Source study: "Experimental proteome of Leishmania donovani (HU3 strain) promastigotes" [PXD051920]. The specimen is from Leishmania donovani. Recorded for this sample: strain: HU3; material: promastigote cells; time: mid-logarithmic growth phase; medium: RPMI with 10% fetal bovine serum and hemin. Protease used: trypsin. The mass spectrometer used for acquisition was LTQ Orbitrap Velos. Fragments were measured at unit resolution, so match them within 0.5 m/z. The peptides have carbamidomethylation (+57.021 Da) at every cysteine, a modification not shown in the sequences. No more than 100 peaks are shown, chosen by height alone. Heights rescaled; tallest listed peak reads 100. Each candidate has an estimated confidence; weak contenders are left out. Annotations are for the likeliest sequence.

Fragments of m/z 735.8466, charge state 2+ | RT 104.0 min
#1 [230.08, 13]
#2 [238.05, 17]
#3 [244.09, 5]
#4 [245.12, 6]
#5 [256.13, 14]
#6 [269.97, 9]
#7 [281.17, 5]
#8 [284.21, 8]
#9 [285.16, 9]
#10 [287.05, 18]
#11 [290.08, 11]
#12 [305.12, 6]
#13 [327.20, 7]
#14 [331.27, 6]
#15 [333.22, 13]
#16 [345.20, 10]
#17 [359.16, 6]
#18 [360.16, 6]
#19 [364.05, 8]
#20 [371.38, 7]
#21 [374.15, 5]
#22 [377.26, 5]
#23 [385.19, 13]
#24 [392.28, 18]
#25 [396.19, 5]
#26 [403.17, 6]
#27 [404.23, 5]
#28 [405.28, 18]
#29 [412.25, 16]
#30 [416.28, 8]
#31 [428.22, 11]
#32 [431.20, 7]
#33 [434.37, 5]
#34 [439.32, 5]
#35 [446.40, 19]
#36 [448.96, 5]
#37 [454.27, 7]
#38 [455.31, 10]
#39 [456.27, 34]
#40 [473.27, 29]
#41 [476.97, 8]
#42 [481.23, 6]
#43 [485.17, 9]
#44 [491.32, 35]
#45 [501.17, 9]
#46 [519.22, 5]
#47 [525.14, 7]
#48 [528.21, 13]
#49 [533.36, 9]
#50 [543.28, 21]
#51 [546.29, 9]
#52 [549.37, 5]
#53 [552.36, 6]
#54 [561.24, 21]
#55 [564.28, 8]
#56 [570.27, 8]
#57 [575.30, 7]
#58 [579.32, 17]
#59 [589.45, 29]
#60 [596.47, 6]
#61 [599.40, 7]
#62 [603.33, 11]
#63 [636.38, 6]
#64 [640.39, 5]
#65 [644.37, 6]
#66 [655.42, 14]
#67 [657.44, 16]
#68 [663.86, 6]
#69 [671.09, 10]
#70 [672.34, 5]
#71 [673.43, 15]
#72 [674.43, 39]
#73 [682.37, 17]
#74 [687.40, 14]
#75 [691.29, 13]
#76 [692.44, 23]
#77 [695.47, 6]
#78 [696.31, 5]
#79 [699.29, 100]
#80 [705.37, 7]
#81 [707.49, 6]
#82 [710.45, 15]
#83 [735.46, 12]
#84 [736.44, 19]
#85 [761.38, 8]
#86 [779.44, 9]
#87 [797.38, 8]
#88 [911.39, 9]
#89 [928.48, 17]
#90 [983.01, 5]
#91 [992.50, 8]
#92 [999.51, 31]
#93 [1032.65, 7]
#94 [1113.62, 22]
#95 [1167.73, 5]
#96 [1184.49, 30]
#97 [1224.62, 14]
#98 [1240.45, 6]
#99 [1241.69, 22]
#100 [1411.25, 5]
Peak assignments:
230.08: y2 +PN
287.05: y3 +G
543.28: y6 +ANA
674.43: y7 +M
761.38: y8 +S
1032.65: y11 +GTL
285.16: b2 +HF
439.32: b4 +GP
710.45: b7 +GTL
797.38: b8 +S
928.48: b9 +M
999.51: b10 +A
1113.62: b11 +N
1184.49: b12 +A
1241.69: b13 +G
454.27: y5-H2O
455.31: y5-NH3
579.32: b6-H2O
692.44: b7-H2O
779.44: b8-H2O
491.32: b10-H2O++
1224.62: b13-NH3
Best match: HFGPGTLSMANAGPN
Confidence: almost certain, 99%
Close rivals: -
Modified residues: none
Molecular formula: C63H95N19O20S
Monoisotopic mass: 1469.6721 Da
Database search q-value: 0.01